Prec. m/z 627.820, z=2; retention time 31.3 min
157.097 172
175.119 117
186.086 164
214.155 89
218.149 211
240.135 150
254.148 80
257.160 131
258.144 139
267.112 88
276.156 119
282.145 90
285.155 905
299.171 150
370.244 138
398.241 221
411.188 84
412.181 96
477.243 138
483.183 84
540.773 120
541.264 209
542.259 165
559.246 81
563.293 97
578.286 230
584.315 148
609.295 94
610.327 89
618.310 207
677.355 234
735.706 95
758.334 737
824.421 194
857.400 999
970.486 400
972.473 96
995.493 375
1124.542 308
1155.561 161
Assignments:
ion	m/z
y_7	857.400
b_3	285.155
y_6	758.334
y_8	970.486
y_10^2+	578.286
b_4	398.241
y_9-17^2+	541.264
b_2	157.097
y_4	542.259
internal GQ	186.086
y_10	1155.561
internal GQI	299.171
y_2-18	258.144
a_4	370.244
a_3	257.160
y_9-18^2+	540.773
y_2	276.156
internal EH	267.112
internal SEHE	483.183
Best candidate: VGQIVSEHEEK
Confidence: very strong
Other possibilities: none
Molecular formula: C53H87N15O20; Calculated mass: 1253.6252 Da; Matched intensity: 63%; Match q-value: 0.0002; From protein: 3-dehydroquinate synthase homolog (aq_1922, O67751); Residues: 141-151; Taxon: Aquifex aeolicus; Observed mass: 1253.625 Da
Probable second peptide in the scan: KEGNFTVTSGGR/2 at m/z 626.82, with y_1 175.119, y_5 477.243, y_7 677.355, y_10 995.493, y_11 1124.542

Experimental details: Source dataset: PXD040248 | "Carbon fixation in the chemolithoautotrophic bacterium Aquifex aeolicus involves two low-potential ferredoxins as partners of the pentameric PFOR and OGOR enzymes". Organism of origin: Aquifex aeolicus. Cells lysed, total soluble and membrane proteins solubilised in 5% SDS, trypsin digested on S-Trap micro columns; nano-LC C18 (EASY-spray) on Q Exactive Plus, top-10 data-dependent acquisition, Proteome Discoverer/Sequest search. Recorded for this sample: strain: VF5; material: cells; medium: SME mineral medium with thiosulfate under H2/CO2; time: late exponential phase; extract: total protein extract (5% SDS), S-Trap digestion. Proteins were digested with trypsin. Precursor fragmentation: HCD.